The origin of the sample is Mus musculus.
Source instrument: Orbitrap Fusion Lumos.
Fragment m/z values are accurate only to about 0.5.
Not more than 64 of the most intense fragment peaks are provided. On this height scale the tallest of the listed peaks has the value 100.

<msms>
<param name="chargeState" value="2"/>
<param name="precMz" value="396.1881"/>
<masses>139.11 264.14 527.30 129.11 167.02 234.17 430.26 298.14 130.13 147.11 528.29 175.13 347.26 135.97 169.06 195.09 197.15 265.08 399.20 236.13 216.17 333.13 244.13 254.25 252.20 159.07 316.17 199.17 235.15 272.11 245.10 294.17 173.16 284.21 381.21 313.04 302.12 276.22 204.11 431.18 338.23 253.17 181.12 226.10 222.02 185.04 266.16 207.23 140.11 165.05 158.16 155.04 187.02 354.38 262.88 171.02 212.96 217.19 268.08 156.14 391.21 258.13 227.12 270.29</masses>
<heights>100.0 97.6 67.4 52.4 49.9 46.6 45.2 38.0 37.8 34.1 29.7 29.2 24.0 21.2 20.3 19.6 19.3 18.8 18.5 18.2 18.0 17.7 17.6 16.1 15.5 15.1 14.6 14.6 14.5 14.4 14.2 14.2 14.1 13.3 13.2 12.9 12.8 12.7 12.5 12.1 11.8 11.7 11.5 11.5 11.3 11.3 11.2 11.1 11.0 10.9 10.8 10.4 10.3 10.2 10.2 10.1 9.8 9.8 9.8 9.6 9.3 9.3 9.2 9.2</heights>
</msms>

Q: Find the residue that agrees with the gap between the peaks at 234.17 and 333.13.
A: The distance between the peaks is 98.96, which fits the residue mass of valine (V), 99.07.

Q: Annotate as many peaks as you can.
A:
129.11 y1-H2O
147.11 y1
167.02 b2-H3PO4
234.17 y2
264.14 b3-H3PO4
265.08 b2
316.17 y3-NH3
333.13 y3
430.26 y4
431.18 y4 isotope
527.30 y5
528.29 y5 isotope

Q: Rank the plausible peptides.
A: S(+79.97)PPPVSK
Chance of being right: 99%

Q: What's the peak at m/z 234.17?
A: The ion y2 gives the peak at m/z 234.17; it corresponds to the last 2 residues (SK), charge 1+.